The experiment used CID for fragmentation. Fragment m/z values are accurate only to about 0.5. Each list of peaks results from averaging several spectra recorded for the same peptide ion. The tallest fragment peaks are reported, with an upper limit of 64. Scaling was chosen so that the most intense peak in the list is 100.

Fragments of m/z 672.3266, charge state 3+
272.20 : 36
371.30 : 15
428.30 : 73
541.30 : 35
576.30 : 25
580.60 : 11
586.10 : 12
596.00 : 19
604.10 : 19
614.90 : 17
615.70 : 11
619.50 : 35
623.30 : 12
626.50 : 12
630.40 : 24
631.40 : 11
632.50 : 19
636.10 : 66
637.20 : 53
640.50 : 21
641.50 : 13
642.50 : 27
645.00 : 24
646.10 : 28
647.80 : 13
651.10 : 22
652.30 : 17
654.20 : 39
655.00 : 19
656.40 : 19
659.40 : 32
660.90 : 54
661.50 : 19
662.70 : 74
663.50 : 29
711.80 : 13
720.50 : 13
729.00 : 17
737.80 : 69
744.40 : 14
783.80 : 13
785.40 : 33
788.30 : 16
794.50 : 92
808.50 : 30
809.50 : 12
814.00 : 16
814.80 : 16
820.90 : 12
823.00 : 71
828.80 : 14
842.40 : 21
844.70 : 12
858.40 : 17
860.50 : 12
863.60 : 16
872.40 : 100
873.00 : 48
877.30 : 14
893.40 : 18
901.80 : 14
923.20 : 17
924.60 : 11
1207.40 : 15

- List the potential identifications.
  QFDANPASC[+57.0215]TDPAVLGVPR
Assignment confidence: high, 99%
Next best: nothing close

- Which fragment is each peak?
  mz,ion
272.20,y2
371.30,y3
428.30,y4
541.30,y5
576.30,b5
636.10,y12 2+
640.50,y6
720.50,y14 2+
729.00,b14-H2O 2+
737.80,b14 2+
744.40,b7
785.40,b15-H2O 2+
794.50,b15 2+
808.50,y8
809.50,y8 isotope
814.00,b16-H2O 2+
823.00,b16 2+
863.60,b17-H2O 2+
872.40,b17 2+
1207.40,b11

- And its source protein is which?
  Dihydroorotate dehydrogenase (quinone), mitochondrial (ura3, P32747), residues 205 to 223.

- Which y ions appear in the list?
  y2, y3, y4, y5, y6, y8, y12 and y14.

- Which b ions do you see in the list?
  b5, b7, b11, b14, b15, b16 and b17.

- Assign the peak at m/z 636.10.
  The peak at m/z 636.10 belongs to y12 2+, i.e. the last 12 residues (SCTDPAVLGVPR), charge 2+.